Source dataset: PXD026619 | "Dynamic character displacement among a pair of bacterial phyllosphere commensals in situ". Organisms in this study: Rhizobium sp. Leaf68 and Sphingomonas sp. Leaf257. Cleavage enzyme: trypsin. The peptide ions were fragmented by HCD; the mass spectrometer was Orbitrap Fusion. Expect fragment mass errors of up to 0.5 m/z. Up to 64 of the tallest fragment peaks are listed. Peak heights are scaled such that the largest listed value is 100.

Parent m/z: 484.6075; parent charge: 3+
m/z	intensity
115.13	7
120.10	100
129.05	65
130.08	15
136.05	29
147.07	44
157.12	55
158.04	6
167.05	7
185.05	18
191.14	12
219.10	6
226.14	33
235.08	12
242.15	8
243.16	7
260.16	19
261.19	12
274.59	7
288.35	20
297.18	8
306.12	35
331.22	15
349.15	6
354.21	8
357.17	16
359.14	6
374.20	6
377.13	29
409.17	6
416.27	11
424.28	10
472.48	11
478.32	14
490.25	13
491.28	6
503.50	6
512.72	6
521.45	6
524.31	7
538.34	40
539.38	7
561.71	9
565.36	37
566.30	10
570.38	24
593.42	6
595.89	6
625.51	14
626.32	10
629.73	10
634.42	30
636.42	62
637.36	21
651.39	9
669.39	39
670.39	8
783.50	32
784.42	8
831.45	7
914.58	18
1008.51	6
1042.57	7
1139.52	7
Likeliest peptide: ALKPQMFASFAIK (prob. 0.99)
Chemical formula: C69H110N16O16S
Monoisotopic mass: 1450.8006 Da
Intensity explained: 63%
Backbone bonds with an ion: 11 of 12
Observed mass: 1450.801 Da
Residues the ladder does not order: A1-L2
Ion assignments: 120.10 [F immonium]; 129.05 [y1-H2O]; 147.07 [y1]; 157.12 [a2]; 167.05 [b2-H2O]; 185.05 [b2]; 242.15 [y2-H2O]; 260.16 [y2]; 331.22 [y3]; 478.32 [y4]; 538.34 [b5]; 539.38 [b5 13C]; 565.36 [y5]; 566.30 [y5 13C]; 570.38 [y10(2+)]; 625.51 [y11-H2O(2+)]; 634.42 [y11(2+)]; 636.42 [y6]; 637.36 [y6 13C]; 651.39 [b6-H2O]; 669.39 [b6]; 670.39 [b6 13C]; 783.50 [y7]; 784.42 [y7 13C]; 914.58 [y8]; 1042.57 [y9]; 1139.52 [y10]